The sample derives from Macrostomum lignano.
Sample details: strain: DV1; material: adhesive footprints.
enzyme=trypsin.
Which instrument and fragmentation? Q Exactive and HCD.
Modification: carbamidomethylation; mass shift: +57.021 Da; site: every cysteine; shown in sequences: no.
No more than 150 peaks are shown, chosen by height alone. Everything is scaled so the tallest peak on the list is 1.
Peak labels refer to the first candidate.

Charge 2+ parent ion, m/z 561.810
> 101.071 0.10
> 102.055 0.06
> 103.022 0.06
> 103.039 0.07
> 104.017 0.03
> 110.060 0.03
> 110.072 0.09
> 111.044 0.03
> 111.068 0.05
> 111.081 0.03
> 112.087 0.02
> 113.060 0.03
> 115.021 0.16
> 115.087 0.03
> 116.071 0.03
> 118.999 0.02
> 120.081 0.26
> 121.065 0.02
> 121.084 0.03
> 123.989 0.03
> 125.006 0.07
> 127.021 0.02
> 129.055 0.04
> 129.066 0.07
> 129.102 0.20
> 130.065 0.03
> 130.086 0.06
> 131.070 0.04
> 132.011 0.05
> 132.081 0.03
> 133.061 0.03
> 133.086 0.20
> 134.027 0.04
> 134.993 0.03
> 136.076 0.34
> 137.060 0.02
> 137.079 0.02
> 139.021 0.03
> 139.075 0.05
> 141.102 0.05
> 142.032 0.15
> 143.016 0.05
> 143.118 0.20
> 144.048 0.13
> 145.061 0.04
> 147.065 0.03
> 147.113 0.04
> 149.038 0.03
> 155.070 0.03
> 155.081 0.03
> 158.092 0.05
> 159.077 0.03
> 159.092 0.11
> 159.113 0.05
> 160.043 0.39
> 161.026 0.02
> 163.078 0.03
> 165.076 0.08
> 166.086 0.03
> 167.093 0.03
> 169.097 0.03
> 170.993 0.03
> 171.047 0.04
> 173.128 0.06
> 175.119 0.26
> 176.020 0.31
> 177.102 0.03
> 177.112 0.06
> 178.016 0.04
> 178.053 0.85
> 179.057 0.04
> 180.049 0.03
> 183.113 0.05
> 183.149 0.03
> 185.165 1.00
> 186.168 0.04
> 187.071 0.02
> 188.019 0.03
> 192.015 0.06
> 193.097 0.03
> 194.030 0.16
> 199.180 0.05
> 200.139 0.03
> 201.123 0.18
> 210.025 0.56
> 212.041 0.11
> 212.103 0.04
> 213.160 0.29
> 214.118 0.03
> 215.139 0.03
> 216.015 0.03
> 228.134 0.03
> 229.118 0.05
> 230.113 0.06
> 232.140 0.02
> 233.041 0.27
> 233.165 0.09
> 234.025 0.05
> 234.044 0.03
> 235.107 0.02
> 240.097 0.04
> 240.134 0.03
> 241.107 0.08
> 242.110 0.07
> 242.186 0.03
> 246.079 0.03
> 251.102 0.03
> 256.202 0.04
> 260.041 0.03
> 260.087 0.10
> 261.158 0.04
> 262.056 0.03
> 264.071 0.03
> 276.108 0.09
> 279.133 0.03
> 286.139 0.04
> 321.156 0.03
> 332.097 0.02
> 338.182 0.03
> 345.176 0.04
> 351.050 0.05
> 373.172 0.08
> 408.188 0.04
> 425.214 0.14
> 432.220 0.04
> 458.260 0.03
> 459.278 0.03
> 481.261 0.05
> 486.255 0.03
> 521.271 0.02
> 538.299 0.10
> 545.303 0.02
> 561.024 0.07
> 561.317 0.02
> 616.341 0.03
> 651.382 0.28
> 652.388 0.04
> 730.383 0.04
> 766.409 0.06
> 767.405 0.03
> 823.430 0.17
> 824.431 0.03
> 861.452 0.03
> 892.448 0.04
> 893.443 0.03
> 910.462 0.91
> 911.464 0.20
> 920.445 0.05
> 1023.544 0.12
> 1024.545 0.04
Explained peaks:
m/z 175.119: y1
m/z 338.182: y2
m/z 425.214: y3
m/z 538.299: y4
m/z 651.382: y5
m/z 766.409: y6
m/z 823.430: y7
m/z 910.462: y8
m/z 1023.544: y9
m/z 213.160: b2
m/z 158.092: y1-NH3
m/z 321.156: y2-NH3
m/z 408.188: y3-NH3
m/z 521.271: y4-NH3
m/z 892.448: y8-H2O
m/z 185.165: a2
m/z 260.087: internal-SGD
m/z 286.139: internal-GDL
m/z 373.172: internal-LSGD
m/z 112.087: imm. R-NH3
m/z 136.076: imm. Y
m/z 137.079: imm. Y iso1
m/z 186.168: a2 iso1
m/z 652.388: y5 iso1
m/z 824.431: y7 iso1
m/z 911.464: y8 iso1
m/z 1024.545: y9 iso1
Possible peptides:
1) VLSGDLISYR: secure
Modifications: none; Theoretical neutral mass: 1121.6081 Da; Intensity explained: 35%; Cleavages seen: 9 of 9